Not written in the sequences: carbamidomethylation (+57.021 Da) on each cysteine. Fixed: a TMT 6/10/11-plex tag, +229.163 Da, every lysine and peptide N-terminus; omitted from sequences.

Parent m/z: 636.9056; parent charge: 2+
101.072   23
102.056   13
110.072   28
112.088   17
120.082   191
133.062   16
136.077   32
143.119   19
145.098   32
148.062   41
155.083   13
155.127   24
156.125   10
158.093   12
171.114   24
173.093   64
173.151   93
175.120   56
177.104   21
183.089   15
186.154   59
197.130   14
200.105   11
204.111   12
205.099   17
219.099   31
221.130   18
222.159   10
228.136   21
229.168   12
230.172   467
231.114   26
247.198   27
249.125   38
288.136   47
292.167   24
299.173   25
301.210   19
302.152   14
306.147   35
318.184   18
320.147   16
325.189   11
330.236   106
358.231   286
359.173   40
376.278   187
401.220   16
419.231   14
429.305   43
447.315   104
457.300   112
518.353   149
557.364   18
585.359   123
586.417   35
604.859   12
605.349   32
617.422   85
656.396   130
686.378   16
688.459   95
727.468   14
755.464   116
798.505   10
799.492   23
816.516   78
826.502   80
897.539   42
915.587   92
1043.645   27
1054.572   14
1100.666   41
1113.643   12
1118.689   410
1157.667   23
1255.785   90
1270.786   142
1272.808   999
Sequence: QVQAVAAK (prob. 99%)
PTMs: only the fixed ones
Chemical formula: C51[13C]8H103N13[15N]2O15
Theoretical neutral mass: 1271.7967 Da
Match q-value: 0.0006
Protein: Insulinase family protein (H16_A0364, Q0KEQ6)
Measured neutral mass: 1271.797 Da
Order taken from the database: none
Peaks accounted for: Q immonium = 101.072; whole tag = 230.172; internal VQA = 299.173; a1 = 330.236; b1 = 358.231; y1 = 376.278; a2 = 429.305; y2 = 447.315; b2 = 457.300; y3 = 518.353; a3 = 557.364; b3 = 585.359; y4 = 617.422; b4 = 656.396; y5 = 688.459; a5 = 727.468; b5 = 755.464; a6 = 798.505; y6-NH3 = 799.492; y6 = 816.516; b6 = 826.502; b7 = 897.539; y7 = 915.587; precursor = 1272.808

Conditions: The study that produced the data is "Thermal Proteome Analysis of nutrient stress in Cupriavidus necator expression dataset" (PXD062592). The sample comes from Cupriavidus necator H16. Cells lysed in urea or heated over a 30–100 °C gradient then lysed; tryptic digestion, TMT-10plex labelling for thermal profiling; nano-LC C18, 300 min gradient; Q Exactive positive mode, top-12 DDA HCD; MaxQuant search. Conditions of this sample: strain: H16; material: cells. Digested with trypsin. Mass spectrometer used: Q Exactive. Fragments with a clear isotope pattern were recalculated as singly charged ions.